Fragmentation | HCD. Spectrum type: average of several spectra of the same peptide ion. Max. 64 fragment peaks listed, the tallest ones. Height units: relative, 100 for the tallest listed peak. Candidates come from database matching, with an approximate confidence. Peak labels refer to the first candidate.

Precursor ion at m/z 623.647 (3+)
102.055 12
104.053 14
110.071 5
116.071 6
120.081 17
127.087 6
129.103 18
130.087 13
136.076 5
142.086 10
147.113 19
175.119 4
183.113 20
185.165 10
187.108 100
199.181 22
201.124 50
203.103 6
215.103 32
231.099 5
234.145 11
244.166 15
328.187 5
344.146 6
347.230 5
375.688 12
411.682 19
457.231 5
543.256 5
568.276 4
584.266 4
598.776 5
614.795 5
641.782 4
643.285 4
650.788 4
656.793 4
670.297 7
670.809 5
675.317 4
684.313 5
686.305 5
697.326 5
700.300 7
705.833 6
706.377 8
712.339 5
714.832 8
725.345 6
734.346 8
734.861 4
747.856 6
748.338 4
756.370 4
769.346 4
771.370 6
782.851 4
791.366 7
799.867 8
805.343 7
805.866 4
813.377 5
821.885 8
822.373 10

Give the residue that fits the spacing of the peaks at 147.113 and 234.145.
They sit 87.032 apart, and that matches serine (S) (residue mass 87.032).

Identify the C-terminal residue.
That is lysine (K).

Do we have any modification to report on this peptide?
Yes. To be listed: a potassium ion in place of a proton on D7.

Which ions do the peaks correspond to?
147.113 -> y1 | 234.145 -> y2 | 347.230 -> y3 | 706.377 -> y7 | 714.832 -> y13(2+) | 771.370 -> y14(2+) | 215.103 -> b2 | 328.187 -> b3 | 822.373 -> b7 | 129.103 -> y1-H2O | 130.087 -> y1-NH3 | 656.793 -> y12-NH3(2+) | 705.833 -> y13-H2O(2+) | 187.108 -> a2 | 102.055 -> immonium E

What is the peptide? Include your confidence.
DVLIVEDIIDSGNTLSK with a potassium ion in place of a proton (+37.956 Da); the site is not settled (very strong)

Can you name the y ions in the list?
y1, y2, y3, y7, y13 and y14.

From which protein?
Hypoxanthine phosphoribosyltransferase (hpt, P0A9M2), residues 94 to 110.

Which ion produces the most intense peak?
The ion a2 accounts for m/z 187.108: the first 2 residues (DV), charge 1+, minus CO.